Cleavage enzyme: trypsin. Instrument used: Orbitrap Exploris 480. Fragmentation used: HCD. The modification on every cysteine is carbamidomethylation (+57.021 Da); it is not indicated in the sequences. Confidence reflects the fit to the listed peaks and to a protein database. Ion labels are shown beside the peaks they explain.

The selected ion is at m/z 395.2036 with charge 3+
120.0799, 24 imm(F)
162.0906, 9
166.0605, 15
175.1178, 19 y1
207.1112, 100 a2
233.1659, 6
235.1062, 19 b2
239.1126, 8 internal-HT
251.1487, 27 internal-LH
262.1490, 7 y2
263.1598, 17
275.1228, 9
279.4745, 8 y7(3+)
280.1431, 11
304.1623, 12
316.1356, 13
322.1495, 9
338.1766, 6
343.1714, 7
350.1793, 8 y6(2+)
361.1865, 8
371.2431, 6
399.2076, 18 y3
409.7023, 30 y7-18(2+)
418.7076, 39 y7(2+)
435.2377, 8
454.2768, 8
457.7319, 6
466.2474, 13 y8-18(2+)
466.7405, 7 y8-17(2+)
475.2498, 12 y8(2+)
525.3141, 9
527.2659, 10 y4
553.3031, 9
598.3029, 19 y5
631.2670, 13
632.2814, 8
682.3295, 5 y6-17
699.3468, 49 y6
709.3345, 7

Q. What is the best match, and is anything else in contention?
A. SFLHTAQHSR (0.99)